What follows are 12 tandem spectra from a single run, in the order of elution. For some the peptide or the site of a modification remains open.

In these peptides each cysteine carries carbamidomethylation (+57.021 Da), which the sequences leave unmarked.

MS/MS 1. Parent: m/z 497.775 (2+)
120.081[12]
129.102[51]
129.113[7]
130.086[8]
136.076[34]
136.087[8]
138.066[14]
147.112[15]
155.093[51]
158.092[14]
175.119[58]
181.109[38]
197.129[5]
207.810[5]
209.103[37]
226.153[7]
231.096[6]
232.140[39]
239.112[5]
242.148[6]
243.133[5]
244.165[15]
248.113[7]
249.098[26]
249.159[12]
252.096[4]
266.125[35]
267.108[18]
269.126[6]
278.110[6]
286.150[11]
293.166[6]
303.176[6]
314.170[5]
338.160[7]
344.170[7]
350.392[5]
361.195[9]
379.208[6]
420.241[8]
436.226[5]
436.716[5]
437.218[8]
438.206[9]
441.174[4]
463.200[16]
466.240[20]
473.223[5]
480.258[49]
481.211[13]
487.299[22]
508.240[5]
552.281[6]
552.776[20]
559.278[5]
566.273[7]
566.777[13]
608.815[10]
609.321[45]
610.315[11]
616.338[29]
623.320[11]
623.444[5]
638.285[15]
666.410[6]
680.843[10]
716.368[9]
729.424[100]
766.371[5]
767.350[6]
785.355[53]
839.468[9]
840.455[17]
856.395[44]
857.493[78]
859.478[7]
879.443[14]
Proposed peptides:
1) HQLEALQR: high
Peak annotations: 729.424 = y6+, 857.493 = y7+, 175.119 = y1+, 266.125 = b2+, 616.338 = y5+, 249.098 = b2-NH3+, 487.299 = y4+, 840.455 = y7-NH3+, 158.092 = y1-NH3+, 286.150 = y2-NH3+, 361.195 = b3-H2O+, 839.468 = y7-H2O+, 420.241 = y7-H2O++, 248.113 = b2-H2O+, 129.113 = immonium R, 303.176 = y2+, 379.208 = b3+, 314.170 = LEA internal

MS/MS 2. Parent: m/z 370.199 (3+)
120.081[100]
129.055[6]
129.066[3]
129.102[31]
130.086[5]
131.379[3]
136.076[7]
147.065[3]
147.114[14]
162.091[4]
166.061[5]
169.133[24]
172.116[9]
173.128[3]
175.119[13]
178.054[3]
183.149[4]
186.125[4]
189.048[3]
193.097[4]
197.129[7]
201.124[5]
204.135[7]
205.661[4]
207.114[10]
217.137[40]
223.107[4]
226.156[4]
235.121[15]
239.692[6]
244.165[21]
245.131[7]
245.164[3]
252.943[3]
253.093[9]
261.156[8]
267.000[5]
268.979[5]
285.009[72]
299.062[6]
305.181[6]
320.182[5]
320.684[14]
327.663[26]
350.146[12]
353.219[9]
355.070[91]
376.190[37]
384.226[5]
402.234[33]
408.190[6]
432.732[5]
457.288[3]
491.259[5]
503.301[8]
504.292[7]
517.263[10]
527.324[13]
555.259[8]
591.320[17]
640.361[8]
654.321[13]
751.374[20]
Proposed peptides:
1) IMLPHDPTGK: high
Peak annotations: 217.137 = a2+, 376.190 = y7++, 402.234 = y4+, 129.102 = y1-H2O+, 327.663 = y6++, 751.374 = y7+, 147.114 = y1+, 654.321 = y6+, 350.146 = PHD internal, 517.263 = y5+, 204.135 = y2+, 245.131 = b2+, 305.181 = y3+, 384.226 = y4-H2O+, 130.086 = y1-NH3+, 432.732 = y8++, 186.125 = y2-H2O+

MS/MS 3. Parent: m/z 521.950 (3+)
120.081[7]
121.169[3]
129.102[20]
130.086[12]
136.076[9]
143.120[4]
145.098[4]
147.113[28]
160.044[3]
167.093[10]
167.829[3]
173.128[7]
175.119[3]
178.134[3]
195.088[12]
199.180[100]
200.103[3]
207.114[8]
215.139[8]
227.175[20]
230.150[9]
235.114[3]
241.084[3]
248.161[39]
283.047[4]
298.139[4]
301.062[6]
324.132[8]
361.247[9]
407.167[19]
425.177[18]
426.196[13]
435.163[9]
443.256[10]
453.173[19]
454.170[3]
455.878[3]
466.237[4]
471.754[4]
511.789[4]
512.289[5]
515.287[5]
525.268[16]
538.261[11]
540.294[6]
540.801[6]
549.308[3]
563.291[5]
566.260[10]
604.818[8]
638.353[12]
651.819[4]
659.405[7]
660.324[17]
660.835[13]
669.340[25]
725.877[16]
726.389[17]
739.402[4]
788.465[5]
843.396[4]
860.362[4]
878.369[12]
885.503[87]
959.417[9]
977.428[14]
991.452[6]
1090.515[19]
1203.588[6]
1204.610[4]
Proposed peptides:
1) LLEEGHPEAQVITK: high
Peak annotations: 199.180 = a2+, 885.503 = y8+, 248.161 = y2+, 147.113 = y1+, 669.340 = y12++, 227.175 = b2+, 129.102 = y1-H2O+, 453.173 = EEGH internal, 660.324 = y12-H2O++, 525.268 = PEAQV internal, 725.877 = y13++, 426.196 = PEAQ internal, 660.835 = y12-NH3++, 638.353 = PEAQVI internal, 130.086 = y1-NH3+, 195.088 = GH internal, 167.093 = GH-CO internal, 443.256 = y8++, 230.150 = y2-H2O+, 361.247 = y3+, 604.818 = y11++, 324.132 = EGH internal, 215.139 = IT internal, 659.405 = y6+, 1203.588 = b11+, 540.294 = y10++, 788.465 = y7+, 512.289 = y9++ iso1, 298.139 = PEA internal, 511.789 = y9++, 200.103 = AQ internal

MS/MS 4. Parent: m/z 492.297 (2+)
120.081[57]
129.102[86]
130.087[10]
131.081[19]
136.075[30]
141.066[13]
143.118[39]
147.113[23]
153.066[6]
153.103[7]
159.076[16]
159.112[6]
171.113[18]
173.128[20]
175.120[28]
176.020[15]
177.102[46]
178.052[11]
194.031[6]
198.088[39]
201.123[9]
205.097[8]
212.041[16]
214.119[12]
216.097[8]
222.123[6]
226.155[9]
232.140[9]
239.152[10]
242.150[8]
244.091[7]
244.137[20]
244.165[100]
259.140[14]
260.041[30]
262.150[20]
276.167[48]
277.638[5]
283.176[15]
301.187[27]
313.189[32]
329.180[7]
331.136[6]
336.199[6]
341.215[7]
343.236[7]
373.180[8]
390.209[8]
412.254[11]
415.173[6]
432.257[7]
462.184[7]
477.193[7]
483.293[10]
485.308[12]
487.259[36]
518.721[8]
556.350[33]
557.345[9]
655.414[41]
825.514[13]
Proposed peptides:
1) GTGIVAAAVPK: high
Peak annotations: 244.165 = y2+, 129.102 = y1-H2O+, 655.414 = y7+, 198.088 = b3-H2O+, 556.350 = y6+, 313.189 = VAAA internal, 301.187 = a4+, 147.113 = y1+, 131.081 = a2+, 159.076 = b2+, 825.514 = y9+, 141.066 = b2-H2O+, 214.119 = AAA internal, 485.308 = y5+, 483.293 = precursor-H2O++, 130.087 = y1-NH3+, 226.155 = y2-H2O+, 216.097 = b3+, 242.150 = VAA internal, 343.236 = y3+, 329.180 = b4+

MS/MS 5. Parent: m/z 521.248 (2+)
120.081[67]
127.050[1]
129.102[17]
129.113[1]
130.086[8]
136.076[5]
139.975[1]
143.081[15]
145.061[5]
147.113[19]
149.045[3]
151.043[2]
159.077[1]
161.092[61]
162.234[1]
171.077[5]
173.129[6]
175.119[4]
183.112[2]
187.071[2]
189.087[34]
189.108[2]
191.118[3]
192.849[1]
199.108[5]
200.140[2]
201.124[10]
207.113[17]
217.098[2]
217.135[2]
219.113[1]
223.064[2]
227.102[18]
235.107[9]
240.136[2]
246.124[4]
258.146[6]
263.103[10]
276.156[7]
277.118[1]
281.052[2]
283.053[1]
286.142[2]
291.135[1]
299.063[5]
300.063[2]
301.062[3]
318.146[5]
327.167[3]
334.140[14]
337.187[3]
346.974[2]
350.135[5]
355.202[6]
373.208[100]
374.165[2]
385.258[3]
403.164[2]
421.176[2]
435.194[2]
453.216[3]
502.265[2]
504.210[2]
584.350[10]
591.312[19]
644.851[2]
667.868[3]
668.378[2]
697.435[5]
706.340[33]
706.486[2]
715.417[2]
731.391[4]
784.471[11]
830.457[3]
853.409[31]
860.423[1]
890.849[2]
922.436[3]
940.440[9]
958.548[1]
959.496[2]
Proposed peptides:
1) TSFDAFPEK: high
Peak annotations: 373.208 = y3+, 120.081 = immonium F, 161.092 = a2+, 189.087 = b2+, 706.340 = y6+, 853.409 = y7+, 591.312 = y5+, 147.113 = y1+, 227.102 = PE internal, 207.113 = SF-CO internal, 129.102 = y1-H2O+, 334.140 = FDA internal, 263.103 = FD internal, 235.107 = SF internal, 940.440 = y8+, 130.086 = y1-NH3+, 276.156 = y2+, 258.146 = y2-H2O+, 171.077 = b2-H2O+, 199.108 = PE-CO internal, 350.135 = SFD internal, 318.146 = b3-H2O+, 922.436 = y8-H2O+, 191.118 = AF-CO internal, 502.265 = y4-H2O+, 187.071 = DA internal, 504.210 = b5-H2O+, 217.098 = SF-H2O internal, 219.113 = AF internal, 159.077 = DA-CO internal

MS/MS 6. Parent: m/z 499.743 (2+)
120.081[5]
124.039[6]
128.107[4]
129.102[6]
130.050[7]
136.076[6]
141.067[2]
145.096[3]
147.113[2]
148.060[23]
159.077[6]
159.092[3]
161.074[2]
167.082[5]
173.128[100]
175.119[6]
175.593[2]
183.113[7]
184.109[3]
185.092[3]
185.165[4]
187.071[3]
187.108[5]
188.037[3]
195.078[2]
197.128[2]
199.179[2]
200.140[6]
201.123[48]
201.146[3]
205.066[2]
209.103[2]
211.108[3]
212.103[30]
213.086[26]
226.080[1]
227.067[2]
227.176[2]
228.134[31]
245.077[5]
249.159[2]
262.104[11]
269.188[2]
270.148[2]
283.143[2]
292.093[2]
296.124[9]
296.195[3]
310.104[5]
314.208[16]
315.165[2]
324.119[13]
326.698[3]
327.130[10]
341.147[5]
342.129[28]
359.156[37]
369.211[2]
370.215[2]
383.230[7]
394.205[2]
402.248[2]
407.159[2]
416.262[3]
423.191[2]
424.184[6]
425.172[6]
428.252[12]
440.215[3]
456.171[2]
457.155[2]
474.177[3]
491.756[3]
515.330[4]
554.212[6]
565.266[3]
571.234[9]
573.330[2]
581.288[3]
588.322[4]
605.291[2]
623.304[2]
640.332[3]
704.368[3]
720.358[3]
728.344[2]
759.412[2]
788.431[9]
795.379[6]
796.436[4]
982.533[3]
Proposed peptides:
1) SILNPDPNE: high
Peak annotations: 173.128 = a2+, 201.123 = b2+, 359.156 = y3+, 228.134 = LN internal, 212.103 = NP internal, 342.129 = y3-NH3+, 213.086 = PD internal, 148.060 = y1+, 314.208 = b3+, 428.252 = b4+, 262.104 = y2+, 327.130 = NPD internal, 571.234 = y5+, 130.050 = y1-H2O+, 183.113 = b2-H2O+, 200.140 = LN-CO internal, 424.184 = NPDP internal, 554.212 = y5-NH3+, 245.077 = y2-NH3+, 341.147 = y3-H2O+, 640.332 = b6+, 185.092 = PD-CO internal, 440.215 = LNPD internal, 720.358 = b7-NH3+, 296.195 = b3-H2O+, 184.109 = NP-CO internal, 457.155 = y4-NH3+, 227.176 = IL internal, 623.304 = b6-NH3+, 456.171 = y4-H2O+, 199.179 = IL-CO internal

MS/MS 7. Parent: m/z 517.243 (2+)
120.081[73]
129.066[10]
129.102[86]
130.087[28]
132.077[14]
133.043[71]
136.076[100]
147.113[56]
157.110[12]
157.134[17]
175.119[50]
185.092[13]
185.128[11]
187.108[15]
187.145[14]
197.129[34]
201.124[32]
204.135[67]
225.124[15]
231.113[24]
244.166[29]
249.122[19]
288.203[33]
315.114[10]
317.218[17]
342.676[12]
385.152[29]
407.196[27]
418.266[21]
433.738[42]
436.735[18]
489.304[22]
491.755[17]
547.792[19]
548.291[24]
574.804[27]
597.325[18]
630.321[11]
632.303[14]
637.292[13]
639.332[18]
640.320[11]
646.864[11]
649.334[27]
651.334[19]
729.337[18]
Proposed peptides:
1) [Gln->pyro-Glu]-QLCCATIGK: high
Peak annotations: 129.102 = y1-H2O+, 133.043 = immonium C(cam), 204.135 = y2+, 147.113 = y1+, 197.129 = a2+, 201.124 = y4-NH3++, 385.152 = b3+, 130.087 = y1-NH3+, 649.334 = y6+, 489.304 = y5+, 418.266 = y4+, 317.218 = y3+, 225.124 = b2+, 187.108 = y2-NH3+, 632.303 = y6-NH3+

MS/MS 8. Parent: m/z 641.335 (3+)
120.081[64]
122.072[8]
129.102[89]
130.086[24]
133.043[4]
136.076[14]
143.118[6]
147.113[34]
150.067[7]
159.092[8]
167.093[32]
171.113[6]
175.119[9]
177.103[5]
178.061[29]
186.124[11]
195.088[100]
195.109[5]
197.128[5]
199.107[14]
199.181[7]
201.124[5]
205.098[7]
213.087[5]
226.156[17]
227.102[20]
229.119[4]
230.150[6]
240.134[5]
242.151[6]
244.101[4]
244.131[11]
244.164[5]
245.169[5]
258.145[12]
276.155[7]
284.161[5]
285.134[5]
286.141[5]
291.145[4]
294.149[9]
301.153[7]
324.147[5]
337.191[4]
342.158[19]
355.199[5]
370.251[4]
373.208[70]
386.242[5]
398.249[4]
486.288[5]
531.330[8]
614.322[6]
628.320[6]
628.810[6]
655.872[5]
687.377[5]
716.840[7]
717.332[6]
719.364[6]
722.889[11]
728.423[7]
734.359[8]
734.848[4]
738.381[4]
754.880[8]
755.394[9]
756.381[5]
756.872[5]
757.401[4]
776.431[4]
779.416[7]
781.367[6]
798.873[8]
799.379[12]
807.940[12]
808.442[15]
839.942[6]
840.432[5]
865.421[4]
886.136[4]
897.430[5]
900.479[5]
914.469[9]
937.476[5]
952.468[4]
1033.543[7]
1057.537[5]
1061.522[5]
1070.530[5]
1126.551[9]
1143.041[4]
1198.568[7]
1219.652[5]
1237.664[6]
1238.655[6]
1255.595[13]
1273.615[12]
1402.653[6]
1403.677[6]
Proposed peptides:
1) SGVGIAAM[Oxidation]SVMRPELIM[Oxidation]K: medium
2) SGVGIAAM[Oxidation]SVM[Oxidation]RPELIMK: very low
These differ only in where the modification sits.
Peak annotations for the leading candidate: 129.102 = y1-H2O+, 147.113 = y1+, 130.086 = y1-NH3+, 808.442 = y15-CH4SO++ iso1, 807.940 = y15-CH4SO++, 1273.615 = b13+, 244.131 = b3+, 722.889 = y13-CH4SO++, 294.149 = y2+, 754.880 = y13++, 1033.543 = y8+, 301.153 = b4+, 839.942 = y15++, 230.150 = y2-CH4SO+, 628.320 = b13-H2O++, 719.364 = y12++, 628.810 = b13-NH3++, 1219.652 = y10+

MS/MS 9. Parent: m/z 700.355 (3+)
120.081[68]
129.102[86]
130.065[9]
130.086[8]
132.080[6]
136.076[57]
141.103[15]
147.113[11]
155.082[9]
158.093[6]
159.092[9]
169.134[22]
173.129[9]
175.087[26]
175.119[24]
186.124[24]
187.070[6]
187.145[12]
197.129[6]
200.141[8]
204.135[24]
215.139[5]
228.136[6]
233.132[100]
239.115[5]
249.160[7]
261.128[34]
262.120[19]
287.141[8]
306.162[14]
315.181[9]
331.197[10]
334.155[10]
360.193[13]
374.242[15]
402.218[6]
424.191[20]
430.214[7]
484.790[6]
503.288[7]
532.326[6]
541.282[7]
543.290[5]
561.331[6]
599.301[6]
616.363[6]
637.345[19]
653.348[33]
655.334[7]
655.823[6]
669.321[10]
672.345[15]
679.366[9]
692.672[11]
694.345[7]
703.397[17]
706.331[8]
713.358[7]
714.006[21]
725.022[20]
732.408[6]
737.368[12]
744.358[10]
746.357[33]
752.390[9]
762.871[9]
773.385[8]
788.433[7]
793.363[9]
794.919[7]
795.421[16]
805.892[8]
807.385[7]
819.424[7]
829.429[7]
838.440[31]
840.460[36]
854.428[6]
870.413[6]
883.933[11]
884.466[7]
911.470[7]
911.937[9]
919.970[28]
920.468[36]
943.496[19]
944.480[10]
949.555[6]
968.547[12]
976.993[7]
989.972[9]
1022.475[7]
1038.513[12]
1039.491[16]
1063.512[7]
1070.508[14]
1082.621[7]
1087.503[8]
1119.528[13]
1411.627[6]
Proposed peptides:
1) M[Oxidation]LYSSSFDALKHSLEGIGK: high
Peak annotations: 233.132 = a2+, 129.102 = y1-H2O+, 120.081 = immonium F, 136.076 = immonium Y, 920.468 = y17++ iso1, 840.460 = y8+, 261.128 = b2+, 838.440 = y16++, 919.970 = y17++, 204.135 = y2+, 186.124 = y2-H2O+, 424.191 = b3+, 703.397 = y7+, 374.242 = y4+, 360.193 = b3-CH4SO+, 968.547 = y9+, 147.113 = y1+, 130.086 = y1-NH3+, 911.470 = y17-NH3++, 694.345 = precursor-H2O+++, 794.919 = y15++, 829.429 = y16-H2O++, 976.993 = b18++, 503.288 = y5+, 228.136 = GIG internal, 532.326 = y10-H2O++, 616.363 = y6+, 197.129 = b2-CH4SO+

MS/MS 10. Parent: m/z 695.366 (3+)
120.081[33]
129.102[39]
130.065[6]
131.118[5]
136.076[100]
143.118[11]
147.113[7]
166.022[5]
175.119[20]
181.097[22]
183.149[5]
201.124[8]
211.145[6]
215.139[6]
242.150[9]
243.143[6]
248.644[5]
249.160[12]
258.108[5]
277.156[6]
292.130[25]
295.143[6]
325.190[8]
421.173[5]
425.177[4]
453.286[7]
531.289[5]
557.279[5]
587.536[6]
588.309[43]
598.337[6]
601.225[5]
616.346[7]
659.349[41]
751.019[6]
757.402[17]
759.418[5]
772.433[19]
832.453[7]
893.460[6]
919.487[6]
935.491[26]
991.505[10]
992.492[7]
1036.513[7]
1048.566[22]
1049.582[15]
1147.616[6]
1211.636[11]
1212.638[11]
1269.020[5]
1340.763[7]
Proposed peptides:
1) YQEPLNKYIYLAGLQDR: high
Peak annotations: 136.076 = immonium Y, 588.309 = y5+, 659.349 = y6+, 935.491 = y8+, 292.130 = b2+, 1048.566 = y9+, 175.119 = y1+, 772.433 = y7+, 249.160 = YI-CO internal, 1212.638 = y10+ iso1, 1211.636 = y10+, 242.150 = LQ internal, 325.190 = PLN internal, 616.346 = PLNKY internal, 453.286 = PLNK internal, 832.453 = y14++, 1036.513 = b8+, 211.145 = PL internal, 277.156 = YI internal, 243.143 = NK internal, 258.108 = QE internal, 531.289 = y4+, 183.149 = PL-CO internal, 421.173 = b3+

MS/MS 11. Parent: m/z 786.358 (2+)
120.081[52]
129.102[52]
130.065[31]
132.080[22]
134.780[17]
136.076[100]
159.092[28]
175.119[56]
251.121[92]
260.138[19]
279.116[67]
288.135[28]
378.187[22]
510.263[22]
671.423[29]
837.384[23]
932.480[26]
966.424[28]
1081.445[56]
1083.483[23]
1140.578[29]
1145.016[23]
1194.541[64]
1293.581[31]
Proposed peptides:
1) MFVLDESDEMLSR: high
Peak annotations: 251.121 = a2+, 279.116 = b2+, 1194.541 = y10+, 1081.445 = y9+, 175.119 = y1+, 120.081 = immonium F, 1293.581 = y11+, 966.424 = y8+, 837.384 = y7+, 378.187 = b3+

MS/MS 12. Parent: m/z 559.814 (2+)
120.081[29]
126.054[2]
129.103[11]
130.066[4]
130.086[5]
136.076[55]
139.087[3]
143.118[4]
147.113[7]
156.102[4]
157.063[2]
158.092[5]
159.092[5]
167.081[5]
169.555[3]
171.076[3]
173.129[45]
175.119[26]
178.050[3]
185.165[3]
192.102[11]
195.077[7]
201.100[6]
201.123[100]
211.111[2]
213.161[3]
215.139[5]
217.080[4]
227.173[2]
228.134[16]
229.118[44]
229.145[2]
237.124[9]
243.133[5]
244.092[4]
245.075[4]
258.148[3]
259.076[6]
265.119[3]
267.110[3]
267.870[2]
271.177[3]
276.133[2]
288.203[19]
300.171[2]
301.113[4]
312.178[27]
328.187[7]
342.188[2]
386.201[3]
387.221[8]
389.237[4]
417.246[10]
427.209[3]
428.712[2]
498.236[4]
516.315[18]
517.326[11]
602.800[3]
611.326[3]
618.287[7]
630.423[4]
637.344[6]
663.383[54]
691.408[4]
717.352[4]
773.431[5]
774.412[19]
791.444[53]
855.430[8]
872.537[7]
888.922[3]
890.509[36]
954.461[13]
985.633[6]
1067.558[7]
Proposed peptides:
1) DIVQFVELR: high
Peak annotations: 201.123 = a2+, 663.383 = y5+, 791.444 = y6+, 229.118 = b2+, 890.509 = y7+, 120.081 = immonium F, 175.119 = y1+, 288.203 = y2+, 774.412 = y6-NH3+, 516.315 = y4+, 228.134 = VQ internal, 417.246 = y3+, 387.221 = y6-H2O++, 328.187 = b3+, 158.092 = y1-NH3+, 773.431 = y6-H2O+, 243.133 = EL internal, 215.139 = EL-CO internal, 185.165 = IV-CO internal, 271.177 = y2-NH3+, 213.161 = IV internal, 276.133 = QF internal, 211.111 = b2-H2O+

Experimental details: Digestion enzyme: trypsin. For these measurements the instrument was Q Exactive HF.